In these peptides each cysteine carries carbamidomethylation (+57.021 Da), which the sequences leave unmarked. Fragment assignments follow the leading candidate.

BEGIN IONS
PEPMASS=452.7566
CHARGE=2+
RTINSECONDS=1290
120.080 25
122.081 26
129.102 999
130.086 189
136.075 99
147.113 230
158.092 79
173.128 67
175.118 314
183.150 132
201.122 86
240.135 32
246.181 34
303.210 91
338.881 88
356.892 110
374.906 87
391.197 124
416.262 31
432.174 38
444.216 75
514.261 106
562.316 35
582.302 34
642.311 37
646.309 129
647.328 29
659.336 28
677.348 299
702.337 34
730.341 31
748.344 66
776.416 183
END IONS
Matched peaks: y1 at 147.113; y2 at 246.181; y5 at 562.316; y6 at 677.348; y7 at 776.416; b6 at 659.336; y1-18 at 129.102; y1-17 at 130.086; b6-17 at 642.311; internal-DSTQ at 432.174
Candidate: KVDSTQVK (firm)
Mass error: -4.3 ppm
Share of listed intensity explained: 52%
Bond coverage: 5 of 7
Protein: Cation-independent mannose-6-phosphate receptor (Igf2r, G3V824)
Position in protein: 379-386
Protein's organism: Rattus norvegicus
Precursor neutral mass: 903.499 Da
Residues whose order the peaks leave open: S4-Q6

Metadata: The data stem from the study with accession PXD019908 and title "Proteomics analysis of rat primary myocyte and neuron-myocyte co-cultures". The sample comes from Rattus norvegicus. Protein digestion was performed with trypsin. Spectrometer: Q Exactive.